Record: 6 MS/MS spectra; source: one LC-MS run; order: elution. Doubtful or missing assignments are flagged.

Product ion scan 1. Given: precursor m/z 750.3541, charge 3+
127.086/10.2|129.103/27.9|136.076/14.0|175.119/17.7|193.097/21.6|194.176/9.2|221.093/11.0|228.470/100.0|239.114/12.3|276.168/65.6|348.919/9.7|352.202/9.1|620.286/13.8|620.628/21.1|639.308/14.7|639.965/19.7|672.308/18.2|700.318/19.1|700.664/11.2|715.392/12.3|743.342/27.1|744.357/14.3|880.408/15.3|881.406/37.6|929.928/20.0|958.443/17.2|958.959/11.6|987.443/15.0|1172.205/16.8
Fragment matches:
- y1, 175.119
- y2, 276.168
- y6, 672.308
- y7, 743.342
- y8, 880.408
- y13++, 700.318
- y16++, 881.406
- y18++, 958.443
- b2, 221.093
- b18++, 929.928
- b19++, 987.443
- a2, 193.097
- precursor-H2O+++, 744.357
- Y immonium, 136.076
Top hit: GYLGPPHQGPPMHHASGHDTR (0.99)
Precursor error: +2.7 ppm
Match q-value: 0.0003

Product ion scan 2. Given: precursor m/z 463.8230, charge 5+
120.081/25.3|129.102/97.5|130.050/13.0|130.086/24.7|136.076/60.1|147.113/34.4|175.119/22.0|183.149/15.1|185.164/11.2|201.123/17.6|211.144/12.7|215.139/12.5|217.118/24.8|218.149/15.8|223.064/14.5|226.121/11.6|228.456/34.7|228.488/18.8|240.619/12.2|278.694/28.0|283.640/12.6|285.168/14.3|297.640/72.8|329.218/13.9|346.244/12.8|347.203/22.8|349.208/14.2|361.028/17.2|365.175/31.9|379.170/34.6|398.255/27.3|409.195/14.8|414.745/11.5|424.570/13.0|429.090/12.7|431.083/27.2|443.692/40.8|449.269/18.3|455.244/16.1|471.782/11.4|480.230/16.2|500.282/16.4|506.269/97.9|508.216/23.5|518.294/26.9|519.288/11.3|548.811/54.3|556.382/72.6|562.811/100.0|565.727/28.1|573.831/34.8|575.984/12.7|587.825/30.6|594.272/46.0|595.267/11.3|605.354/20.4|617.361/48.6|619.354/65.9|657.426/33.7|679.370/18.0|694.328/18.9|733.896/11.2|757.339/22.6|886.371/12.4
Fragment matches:
- y1, 147.113
- y2, 218.149
- y3, 346.244
- y5, 556.382
- y5++, 278.694
- y6, 657.426
- y6++, 329.218
- y9++, 471.782
- b3, 409.195
- b4, 480.230
- b4++, 240.619
- b5, 594.272
- b5++, 297.640
- b6, 757.339
- b6++, 379.170
- b7, 886.371
- b7++, 443.692
- b8++, 508.216
- b9++, 565.727
- y1-H2O, 129.102
- y1-NH3, 130.086
- y2-NH3, 201.123
- Y immonium, 136.076
Top hit: RDHANYEEDENGDITPIKAK (0.99)
Precursor error: -1.7 ppm
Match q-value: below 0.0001

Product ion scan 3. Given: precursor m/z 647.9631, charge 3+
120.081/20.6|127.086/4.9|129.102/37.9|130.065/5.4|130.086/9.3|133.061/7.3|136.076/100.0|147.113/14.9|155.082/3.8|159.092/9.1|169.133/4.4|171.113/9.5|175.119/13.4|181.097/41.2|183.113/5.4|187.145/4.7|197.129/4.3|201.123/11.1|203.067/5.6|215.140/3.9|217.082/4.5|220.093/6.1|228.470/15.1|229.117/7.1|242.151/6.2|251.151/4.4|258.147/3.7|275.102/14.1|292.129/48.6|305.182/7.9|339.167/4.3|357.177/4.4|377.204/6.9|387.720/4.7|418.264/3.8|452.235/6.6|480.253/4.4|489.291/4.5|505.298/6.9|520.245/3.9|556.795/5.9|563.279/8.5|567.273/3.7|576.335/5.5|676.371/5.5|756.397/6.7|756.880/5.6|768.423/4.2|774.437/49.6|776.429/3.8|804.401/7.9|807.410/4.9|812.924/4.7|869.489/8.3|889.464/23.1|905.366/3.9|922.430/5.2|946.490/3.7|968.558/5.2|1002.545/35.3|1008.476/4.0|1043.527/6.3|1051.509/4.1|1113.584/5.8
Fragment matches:
- y1, 147.113
- y3, 377.204
- y4, 563.279
- y5, 676.371
- y6, 807.410
- y7, 922.430
- b2, 229.117
- y1-H2O, 129.102
- y1-NH3, 130.086
- y2-H2O, 258.147
- a2, 201.123
- W immonium, 159.092
Top hit: LDSSKDSGTEDMLWTEK (0.90)
Precursor error: +0.1 ppm
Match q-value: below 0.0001
Likely co-fragmented peptide: YQLDPTASISAK/2 at m/z 647.34, with b2 292.129, y3 305.182, y4 418.264, y5 505.298, y6 576.335, y8 774.437, y9 889.464, y10 1002.545

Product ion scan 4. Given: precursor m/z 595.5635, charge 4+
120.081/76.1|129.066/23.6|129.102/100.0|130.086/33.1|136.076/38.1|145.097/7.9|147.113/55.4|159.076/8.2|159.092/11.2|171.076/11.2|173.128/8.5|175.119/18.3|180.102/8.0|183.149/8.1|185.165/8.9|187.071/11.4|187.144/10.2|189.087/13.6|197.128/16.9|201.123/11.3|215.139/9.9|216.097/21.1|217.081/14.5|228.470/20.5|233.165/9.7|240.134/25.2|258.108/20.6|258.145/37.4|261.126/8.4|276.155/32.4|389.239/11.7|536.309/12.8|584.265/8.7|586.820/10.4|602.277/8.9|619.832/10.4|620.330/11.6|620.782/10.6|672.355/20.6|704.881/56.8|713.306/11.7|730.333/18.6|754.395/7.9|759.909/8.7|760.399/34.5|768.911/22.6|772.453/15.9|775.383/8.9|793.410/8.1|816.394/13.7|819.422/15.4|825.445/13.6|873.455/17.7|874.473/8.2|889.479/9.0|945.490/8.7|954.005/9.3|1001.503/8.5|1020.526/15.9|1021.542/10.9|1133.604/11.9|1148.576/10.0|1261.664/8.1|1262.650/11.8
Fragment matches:
- y1, 147.113
- y2, 276.155
- y3, 389.239
- y4, 536.309
- y10++, 619.832
- y12++, 704.881
- y13++, 768.911
- y14++, 825.445
- y15++, 889.479
- y16++, 954.005
- b2, 216.097
- b5, 602.277
- b6, 730.333
- y1-H2O, 129.102
- y1-NH3, 130.086
- y2-H2O, 258.145
- y13-H2O++, 759.909
- y13-NH3++, 760.399
- y16-NH3++, 945.490
- b5-H2O, 584.265
- b6-NH3, 713.306
- internal EQ, 258.108
- F immonium, 120.081
- y10++ iso1, 620.330
Top hit: TNEKEQLQGLNDRFAVFIEK (0.99)
Precursor error: +0.8 ppm
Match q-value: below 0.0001

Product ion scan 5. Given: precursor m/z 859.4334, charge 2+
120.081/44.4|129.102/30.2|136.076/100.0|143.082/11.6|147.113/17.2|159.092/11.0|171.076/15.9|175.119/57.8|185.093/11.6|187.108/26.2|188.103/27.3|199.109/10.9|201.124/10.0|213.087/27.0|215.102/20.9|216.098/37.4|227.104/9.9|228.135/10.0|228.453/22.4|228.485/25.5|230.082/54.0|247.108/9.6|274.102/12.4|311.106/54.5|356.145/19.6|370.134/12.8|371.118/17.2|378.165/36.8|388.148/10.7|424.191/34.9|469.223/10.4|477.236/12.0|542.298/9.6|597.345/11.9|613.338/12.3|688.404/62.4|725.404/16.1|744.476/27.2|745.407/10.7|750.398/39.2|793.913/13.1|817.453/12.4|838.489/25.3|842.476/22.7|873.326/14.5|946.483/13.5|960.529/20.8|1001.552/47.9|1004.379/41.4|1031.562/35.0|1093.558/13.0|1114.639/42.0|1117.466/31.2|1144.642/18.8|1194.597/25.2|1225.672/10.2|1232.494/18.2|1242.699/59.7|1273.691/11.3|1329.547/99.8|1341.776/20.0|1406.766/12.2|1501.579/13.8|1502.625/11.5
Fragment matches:
- y1, 175.119
- y8, 960.529
- y9, 1031.562
- y10, 1144.642
- y11, 1273.691
- y13++, 750.398
- y14++, 793.913
- W immonium, 159.092
Top hit: MSPEELASKELAAWR (0.90); or YM(+15.99)LVTFEEPPYAIK at M+1 (0.05)
Another sequence also explains some of the peaks.
Precursor error: +1.0 ppm
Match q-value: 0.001
Likely co-fragmented peptide: DVYVQLYLQHLTAR/2 at m/z 859.97, with b2 215.102, b3 378.165, b4 477.236, y5 597.345, y6 725.404, y7 838.489, y8 1001.552, y9 1114.639, y10 1242.699

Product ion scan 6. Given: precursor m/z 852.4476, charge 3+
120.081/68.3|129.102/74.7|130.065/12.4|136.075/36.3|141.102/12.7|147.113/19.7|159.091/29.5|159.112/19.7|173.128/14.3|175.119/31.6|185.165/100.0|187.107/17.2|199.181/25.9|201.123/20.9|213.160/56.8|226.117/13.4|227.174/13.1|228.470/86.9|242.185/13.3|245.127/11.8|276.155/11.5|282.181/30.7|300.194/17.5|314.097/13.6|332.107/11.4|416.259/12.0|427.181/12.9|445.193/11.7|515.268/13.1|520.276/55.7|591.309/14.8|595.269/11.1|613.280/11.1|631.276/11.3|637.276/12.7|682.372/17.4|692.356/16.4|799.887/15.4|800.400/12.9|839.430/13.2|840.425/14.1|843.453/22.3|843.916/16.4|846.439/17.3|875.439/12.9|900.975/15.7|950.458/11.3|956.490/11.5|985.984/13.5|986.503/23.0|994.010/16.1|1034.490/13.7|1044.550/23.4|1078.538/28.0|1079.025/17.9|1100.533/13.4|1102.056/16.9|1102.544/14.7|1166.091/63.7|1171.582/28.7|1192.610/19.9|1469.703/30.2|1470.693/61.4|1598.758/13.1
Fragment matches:
- y1, 175.119
- y12++, 682.372
- y17++, 985.984
- b2, 201.123
- b10, 1192.610
- b18++, 1034.490
- y2-NH3, 245.127
- a2, 173.128
- precursor-H2O+++, 846.439
- F immonium, 120.081
Top hit: ISRVEFTFPDFVTEGARDLISR (0.60)
Likely co-fragmented peptide: VLSVDESIIKPEQEFFTAPFEK/3 at m/z 851.78, with y1 147.113, b2 213.160, y2 276.155, b3 300.194, y4 520.276, y7 839.430, y8 986.503

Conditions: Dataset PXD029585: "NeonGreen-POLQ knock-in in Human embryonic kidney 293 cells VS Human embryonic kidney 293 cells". Sampled organism(s): Homo sapiens. Pull-down of endogenously NeonGreen-tagged DNA polymerase theta (Polθ) from nuclear extracts of HEK-293T knock-in cells to identify its binding partners, compared with the same beads incubated in extracts of untagged parental HEK cells. The study addresses how Polθ repairs DNA double-strand breaks in mitosis and interacts with homologous recombination proteins; three independent experiments were analysed. Nuclear extracts (5 mg) immunoprecipitated with mNeonGreen-Trap magnetic agarose beads, on-bead trypsin/LysC digestion, C18 StageTip desalting; label-free nanoLC-MS/MS on Orbitrap Exploris 480. The sample: strain: HEK-293T; material: nuclear extract; extract: mNeonGreen-Trap immunoprecipitation. The peptides come from proteins digested with trypsin. Fragmentation by HCD; spectra measured on Orbitrap Exploris 480.